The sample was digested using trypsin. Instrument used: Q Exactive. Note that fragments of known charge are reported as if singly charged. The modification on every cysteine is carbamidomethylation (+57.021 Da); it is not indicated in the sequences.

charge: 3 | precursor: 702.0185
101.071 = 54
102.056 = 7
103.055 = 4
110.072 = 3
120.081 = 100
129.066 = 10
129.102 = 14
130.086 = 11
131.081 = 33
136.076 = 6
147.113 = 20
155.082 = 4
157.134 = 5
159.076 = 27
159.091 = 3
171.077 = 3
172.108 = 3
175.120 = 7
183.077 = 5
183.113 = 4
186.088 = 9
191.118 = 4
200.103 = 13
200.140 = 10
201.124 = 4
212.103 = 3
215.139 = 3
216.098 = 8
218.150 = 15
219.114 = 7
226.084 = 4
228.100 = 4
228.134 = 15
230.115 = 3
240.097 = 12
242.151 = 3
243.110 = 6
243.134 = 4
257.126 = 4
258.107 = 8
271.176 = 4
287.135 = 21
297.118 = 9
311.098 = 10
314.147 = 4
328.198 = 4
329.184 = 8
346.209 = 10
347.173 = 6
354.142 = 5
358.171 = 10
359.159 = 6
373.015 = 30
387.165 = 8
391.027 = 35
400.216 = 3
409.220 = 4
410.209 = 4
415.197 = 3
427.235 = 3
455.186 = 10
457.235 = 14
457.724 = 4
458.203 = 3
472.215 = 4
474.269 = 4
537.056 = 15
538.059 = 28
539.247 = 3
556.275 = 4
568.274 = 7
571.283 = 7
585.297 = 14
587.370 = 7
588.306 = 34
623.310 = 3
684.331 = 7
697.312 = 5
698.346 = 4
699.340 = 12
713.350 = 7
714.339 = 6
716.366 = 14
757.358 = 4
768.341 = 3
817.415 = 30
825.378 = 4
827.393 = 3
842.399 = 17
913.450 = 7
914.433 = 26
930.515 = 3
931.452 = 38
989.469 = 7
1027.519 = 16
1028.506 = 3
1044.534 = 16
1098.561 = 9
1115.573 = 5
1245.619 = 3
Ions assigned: 147.11 is y1 +K, 218.15 is y2 +A, 346.21 is y3 +Q, 474.27 is y4 +Q, 588.31 is y5 +N, 716.37 is y6 +Q, 817.42 is y7 +T, 931.45 is y8 +N, 1044.53 is y9 +L, 1115.57 is y10 +A, 159.08 is b2 +SA, 287.14 is b3 +Q, 358.17 is b4 +A, 472.22 is b5 +N, 585.30 is b6 +L, 714.34 is b7 +E, 842.40 is b8 +Q, 989.47 is b9 +F, 129.10 is y1-18, 130.09 is y1-17, 200.14 is y2-18, 201.12 is y2-17, 328.20 is y3-18, 329.18 is y3-17, 457.24 is y4-17, 571.28 is y5-17, 699.34 is y6-17, 913.45 is y8-18, 914.43 is y8-17, 457.72 is y8-17^2, 1027.52 is y9-17, 1098.56 is y10-17, 1245.62 is y11-17, 623.31 is y11-17^2, 455.19 is b5-17, 568.27 is b6-17, 697.31 is b7-17, 825.38 is b8-17, 131.08 is a2, 172.11 is internal AQ-28, 186.09 is internal AN, 191.12 is internal FA-28, 200.10 is internal AQ, 212.10 is internal TQ-18, 215.14 is internal LE-28, 216.10 is internal NT, 219.11 is internal FA, 228.13 is internal NL, 230.12 is internal TQ, 240.10 is internal EQ-18, 243.11 is internal QN, 243.13 is internal LE, 257.13 is internal QQ, 258.11 is internal EQ, 314.15 is internal QAN, 347.17 is internal QFA, 400.22 is internal ALNT, 101.07 is Q immonium, 102.06 is E immonium, 120.08 is F immonium
Peptide call: SAQANLEQFALNTQNQQAK
Match confidence: 99%
Alternatives: -
Modified residues: none
Molecular formula: C88H142N28O32
Monoisotopic mass: 2103.0345 Da
Backbone bonds with an ion: 17 of 18
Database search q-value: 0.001
Neutral mass: 2103.034 Da
Order taken from the database: S1-A2